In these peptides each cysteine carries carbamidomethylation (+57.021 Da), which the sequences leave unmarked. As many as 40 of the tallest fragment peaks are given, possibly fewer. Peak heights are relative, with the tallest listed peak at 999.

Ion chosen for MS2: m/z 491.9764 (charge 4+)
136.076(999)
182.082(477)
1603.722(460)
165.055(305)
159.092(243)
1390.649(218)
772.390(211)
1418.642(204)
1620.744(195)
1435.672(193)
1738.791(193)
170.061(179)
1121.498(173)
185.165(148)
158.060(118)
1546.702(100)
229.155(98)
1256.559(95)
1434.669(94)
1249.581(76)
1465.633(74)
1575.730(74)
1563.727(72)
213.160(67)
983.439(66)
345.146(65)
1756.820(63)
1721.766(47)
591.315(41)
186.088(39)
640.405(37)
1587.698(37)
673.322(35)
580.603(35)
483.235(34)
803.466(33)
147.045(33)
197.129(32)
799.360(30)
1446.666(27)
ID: WGQKPWSQHYHQGYY
Estimated probability: 90%
Other contenders: n/a
Elemental formula: C94H117N25O23
Theoretical neutral mass: 1963.8754 Da
Mass error: +0.5 ppm
Bonds covered: 5 of 14
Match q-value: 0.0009
Precursor neutral mass: 1963.876 Da
Order taken from the database: W1-K4, P5-H11
Explained peaks: 136.076 -> imm(Y), 182.082 -> y1, 1603.722 -> b13-NH3, 159.092 -> imm(W), 1418.642 -> b11-NH3, 1620.744 -> b13, 1435.672 -> b11, 1546.702 -> b12-NH3, 1465.633 -> y11, 1575.730 -> y12-H2O, 1563.727 -> b12, 345.146 -> y2, 186.088 -> internal GQ, 483.235 -> b4-NH3, 799.360 -> internal PWSQHY

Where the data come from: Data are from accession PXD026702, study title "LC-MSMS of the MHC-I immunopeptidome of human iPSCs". The sample comes from Homo sapiens. Which protease was used? None; the peptides were measured undigested. The data come from Q Exactive HF.